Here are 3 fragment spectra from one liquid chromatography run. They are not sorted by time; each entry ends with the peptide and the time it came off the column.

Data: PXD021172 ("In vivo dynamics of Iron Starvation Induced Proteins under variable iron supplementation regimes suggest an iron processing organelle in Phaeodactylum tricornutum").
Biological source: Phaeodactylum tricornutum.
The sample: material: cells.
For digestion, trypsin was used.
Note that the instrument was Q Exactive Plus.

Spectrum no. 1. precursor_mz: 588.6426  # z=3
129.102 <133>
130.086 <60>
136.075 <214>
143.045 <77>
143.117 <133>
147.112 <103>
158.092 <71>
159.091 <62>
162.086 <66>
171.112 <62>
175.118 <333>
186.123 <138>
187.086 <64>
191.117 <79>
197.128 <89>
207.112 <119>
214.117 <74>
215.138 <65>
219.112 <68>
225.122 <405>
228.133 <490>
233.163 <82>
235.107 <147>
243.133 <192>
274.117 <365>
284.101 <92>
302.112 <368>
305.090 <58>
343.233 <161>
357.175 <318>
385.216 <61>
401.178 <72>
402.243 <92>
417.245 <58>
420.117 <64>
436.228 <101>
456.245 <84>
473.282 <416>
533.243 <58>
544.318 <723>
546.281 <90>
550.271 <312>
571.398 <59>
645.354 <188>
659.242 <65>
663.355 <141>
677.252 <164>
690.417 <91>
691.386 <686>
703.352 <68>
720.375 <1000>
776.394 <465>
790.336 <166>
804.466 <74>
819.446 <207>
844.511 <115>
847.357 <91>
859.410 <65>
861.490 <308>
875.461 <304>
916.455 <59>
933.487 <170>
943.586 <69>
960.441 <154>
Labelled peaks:
175.118	y1
402.243	y3
473.282	y4
544.318	y5
691.386	y6
804.466	y7
861.490	y8
305.090	b2
420.117	b3
677.252	b5
790.336	b6
960.441	b8
158.092	y1-NH3
385.216	y3-NH3
659.242	b5-H2O
Interpretation: (+57.02)-SC(+57.02)DKELLGLFAANIR [0.85]
RT: 63.6 min

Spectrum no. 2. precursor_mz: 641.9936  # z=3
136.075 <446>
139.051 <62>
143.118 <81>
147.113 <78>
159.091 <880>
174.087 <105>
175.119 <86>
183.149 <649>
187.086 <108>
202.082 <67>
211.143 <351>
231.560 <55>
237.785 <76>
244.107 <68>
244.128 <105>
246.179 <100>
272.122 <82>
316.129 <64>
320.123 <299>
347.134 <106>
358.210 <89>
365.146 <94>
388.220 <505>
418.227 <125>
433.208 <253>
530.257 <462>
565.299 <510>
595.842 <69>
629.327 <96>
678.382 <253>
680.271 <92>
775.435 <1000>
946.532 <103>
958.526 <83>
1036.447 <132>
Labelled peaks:
147.113	y1
246.179	y2
418.227	y3
565.299	y4
678.382	y5
775.435	y6
388.220	y6++
202.082	b2
365.146	b3
680.271	b5
1036.447	b8
347.134	b3-H2O
174.087	a2
183.149	internal-LP-CO
211.143	internal-LP
244.107	internal-WG
244.128	internal-D(+57.02)V-CO
272.122	internal-D(+57.02)V
316.129	internal-WE
320.123	internal-FD(+57.02)
358.210	internal-PLF
433.208	internal-LFD(+57.02)
530.257	internal-PLFD(+57.02)
629.327	internal-PLFD(+57.02)V
136.075	Y immonium
159.091	W immonium
Interpretation: NSYWELWGLPLFD(+57.02)VK [0.90]
RT: 92.7 min

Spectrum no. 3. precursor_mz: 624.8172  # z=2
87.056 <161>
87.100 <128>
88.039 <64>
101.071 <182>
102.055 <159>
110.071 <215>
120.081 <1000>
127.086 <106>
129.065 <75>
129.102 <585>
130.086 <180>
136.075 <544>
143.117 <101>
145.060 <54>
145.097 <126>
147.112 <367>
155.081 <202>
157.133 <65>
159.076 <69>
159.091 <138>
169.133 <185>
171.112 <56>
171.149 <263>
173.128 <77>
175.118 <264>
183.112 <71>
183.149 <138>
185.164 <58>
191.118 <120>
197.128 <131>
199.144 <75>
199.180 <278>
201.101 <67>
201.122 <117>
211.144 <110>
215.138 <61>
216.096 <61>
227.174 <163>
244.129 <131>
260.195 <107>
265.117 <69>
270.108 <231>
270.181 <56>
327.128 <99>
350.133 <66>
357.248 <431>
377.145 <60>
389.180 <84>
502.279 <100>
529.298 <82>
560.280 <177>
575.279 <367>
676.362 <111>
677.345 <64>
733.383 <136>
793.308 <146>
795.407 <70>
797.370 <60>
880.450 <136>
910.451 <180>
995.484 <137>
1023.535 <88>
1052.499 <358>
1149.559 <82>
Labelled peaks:
147.112	y1
260.195	y2
357.248	y3
529.298	y4
676.362	y5
733.383	y6
880.450	y7
995.484	y8
1052.499	y9
1149.559	y10
575.279	y10++
197.128	b2
129.102	y1-H2O
130.086	y1-NH3
169.133	a2
270.108	internal-PGD
377.145	internal-GFD(+57.02)
88.039	D immonium
120.081	F immonium
Interpretation: VPGDFGFD(+57.02)PLK [0.90]
RT: 56.0 min